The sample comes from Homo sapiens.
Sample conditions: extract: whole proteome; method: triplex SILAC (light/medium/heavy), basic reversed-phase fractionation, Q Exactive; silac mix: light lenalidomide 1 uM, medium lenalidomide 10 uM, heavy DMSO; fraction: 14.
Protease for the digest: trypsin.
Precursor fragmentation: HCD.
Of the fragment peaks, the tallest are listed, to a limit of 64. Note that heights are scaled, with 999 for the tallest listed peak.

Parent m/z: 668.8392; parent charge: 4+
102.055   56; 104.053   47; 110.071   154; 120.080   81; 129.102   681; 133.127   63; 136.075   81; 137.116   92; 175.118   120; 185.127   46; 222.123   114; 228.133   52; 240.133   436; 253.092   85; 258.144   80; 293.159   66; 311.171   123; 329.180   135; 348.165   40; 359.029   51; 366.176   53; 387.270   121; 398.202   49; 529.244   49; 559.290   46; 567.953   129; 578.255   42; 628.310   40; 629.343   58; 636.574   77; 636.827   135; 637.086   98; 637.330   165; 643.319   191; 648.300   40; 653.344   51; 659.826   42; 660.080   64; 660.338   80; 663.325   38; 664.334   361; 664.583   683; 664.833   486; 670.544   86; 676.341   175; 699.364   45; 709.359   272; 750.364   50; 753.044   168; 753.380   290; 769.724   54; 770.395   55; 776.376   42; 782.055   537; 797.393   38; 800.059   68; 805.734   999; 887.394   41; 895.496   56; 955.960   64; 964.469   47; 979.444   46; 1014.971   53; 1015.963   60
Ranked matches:
1. EKASMVVPEEREGRDETNLDLVR | 0.90
Precursor error: +1.6 ppm
Explained intensity: 66%
Bond coverage: 10 of 22
Protein: DNA repair endonuclease XPF (ERCC4, Q92889)
Location: 636-658
Taxon: Homo sapiens
Measured neutral mass: 2671.328 Da
Interpreted peaks:
805.73  y21+++
664.58  precursor-NH3++++
782.06  y20+++
664.83  precursor-NH3++++ iso1
240.13  b2-H2O+
664.33  precursor-H2O++++
753.38  y19+++ iso1
709.36  y18+++
643.32  y16+++
676.34  y17+++
753.04  y19+++
636.83  y22++++ iso1
329.18  b3+
567.95  y14+++
311.17  b3-H2O+
387.27  y3+
175.12  y1+
258.14  b2+
636.57  y22++++
955.96  y16-NH3++
102.06  a1+
228.13  int. NL
398.20  b4-H2O+
529.24  b5-H2O+
104.05  immonium M
964.47  y16++
628.31  b6-H2O+